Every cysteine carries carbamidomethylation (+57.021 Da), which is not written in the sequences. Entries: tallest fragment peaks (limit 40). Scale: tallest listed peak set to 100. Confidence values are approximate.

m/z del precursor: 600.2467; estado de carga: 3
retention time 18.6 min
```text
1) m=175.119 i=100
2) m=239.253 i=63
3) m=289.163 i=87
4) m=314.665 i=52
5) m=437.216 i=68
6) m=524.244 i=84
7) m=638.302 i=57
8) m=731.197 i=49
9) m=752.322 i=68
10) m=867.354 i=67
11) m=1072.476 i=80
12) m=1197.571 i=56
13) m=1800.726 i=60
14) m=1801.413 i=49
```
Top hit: NVHDDTSYDNNSFDR
Assignment confidence: strong
Formula: C73H103N23O31
Bond coverage: 5 of 14
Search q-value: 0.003
Neutral mass: 1797.718 Da
Order not shown by the fragments: N1-Y8, F13-D14
Peak labels: 175.119 is y1 +R; 437.216 is y3 +FD; 524.244 is y4 +S; 752.322 is y6 +NN; 867.354 is y7 +D

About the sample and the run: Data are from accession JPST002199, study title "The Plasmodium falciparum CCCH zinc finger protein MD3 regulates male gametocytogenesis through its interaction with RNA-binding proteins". The sample: organism: Plasmodium falciparum. The protease here was trypsin. The method of fragmentation was HCD.